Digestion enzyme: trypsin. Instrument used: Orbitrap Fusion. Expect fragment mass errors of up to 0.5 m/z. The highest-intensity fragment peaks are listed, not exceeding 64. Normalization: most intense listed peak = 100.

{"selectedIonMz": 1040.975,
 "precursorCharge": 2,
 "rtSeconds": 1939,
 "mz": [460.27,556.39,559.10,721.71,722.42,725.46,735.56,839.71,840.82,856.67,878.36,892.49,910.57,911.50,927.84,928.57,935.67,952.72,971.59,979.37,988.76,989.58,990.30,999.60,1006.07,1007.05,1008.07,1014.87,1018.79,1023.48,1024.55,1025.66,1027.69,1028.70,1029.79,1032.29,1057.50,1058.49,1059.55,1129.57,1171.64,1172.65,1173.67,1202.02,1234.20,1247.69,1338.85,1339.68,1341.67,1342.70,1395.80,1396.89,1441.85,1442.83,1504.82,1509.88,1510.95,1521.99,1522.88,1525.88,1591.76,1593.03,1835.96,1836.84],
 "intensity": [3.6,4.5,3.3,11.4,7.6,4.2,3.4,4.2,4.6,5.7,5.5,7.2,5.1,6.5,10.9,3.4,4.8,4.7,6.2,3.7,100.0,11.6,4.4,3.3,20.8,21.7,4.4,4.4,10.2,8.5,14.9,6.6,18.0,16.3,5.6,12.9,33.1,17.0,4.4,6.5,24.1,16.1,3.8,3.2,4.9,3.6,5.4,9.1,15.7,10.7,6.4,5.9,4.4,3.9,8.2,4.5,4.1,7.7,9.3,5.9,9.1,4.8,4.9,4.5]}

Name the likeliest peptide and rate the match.
GVAVYSYGLNPEC(cam)DFYAR (high, 99%)

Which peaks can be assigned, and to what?
y4 556.39 | y8 1057.50 | y9 1171.64 | y11 1341.67 | y12 1504.82 | y13 1591.76 | y15(2+) 927.84 | b9 910.57 | b10 1024.55 | b14 1525.88 | b7-H2O 722.42 | b9-H2O 892.49 | p-H2O(2+) 1032.29 | b10 isotope 1025.66 | y8 isotope 1058.49 | y9 isotope 1172.65 | y11 isotope 1342.70

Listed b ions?
b9, b10 and b14.

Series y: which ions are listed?
y4, y8, y9, y11, y12, y13 and y15.

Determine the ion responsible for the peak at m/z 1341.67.
m/z 1341.67 corresponds to y11, i.e. the last 11 residues (GLNPECDFYAR), charge 1+.